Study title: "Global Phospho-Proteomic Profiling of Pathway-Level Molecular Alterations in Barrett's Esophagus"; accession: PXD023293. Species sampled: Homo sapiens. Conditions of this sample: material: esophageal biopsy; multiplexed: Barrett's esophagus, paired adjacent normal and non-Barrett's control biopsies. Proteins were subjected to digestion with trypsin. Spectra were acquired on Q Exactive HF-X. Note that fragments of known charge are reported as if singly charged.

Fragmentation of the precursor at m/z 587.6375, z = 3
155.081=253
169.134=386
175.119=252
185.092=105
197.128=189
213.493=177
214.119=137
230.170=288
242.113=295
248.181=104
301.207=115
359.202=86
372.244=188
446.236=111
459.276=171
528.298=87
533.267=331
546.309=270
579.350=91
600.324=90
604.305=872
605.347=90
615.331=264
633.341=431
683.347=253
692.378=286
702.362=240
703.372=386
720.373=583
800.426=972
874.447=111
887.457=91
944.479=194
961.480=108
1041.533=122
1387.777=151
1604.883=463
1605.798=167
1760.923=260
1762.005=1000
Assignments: 175.119 is y1 +R, 359.202 is y3 +PS, 446.236 is y4 +S, 533.267 is y5 +S, 604.305 is y6 +A, 703.372 is y7 +V, 800.426 is y8 +P, 887.457 is y9 +S, 944.479 is y10 +G, 1041.533 is y11 +P, 301.207 is b1 +[TMT6plex]-A, 372.244 is b2 +A, 459.276 is b3 +S, 546.309 is b4 +S, 633.341 is b5 +S, 720.373 is b6 +S, 874.447 is b8 +PG, 961.480 is b9 +S, 528.298 is b4-H2O, 615.331 is b5-H2O, 702.362 is b6-H2O, 605.347 is a5, 692.378 is a6, 155.081 is PG internal, 169.134 is PV-CO internal, 185.092 is SP internal, 197.128 is PV internal, 242.113 is SPG internal, 230.170 is whole tag
Sequences that fit:
#1 [TMT6plex]-AASSSSPGSPVASSPSR	99%
Error: +0.2 ppm; Backbone bonds with an ion: 15 of 16; Organism: Homo sapiens; Neutral mass: 1759.891 Da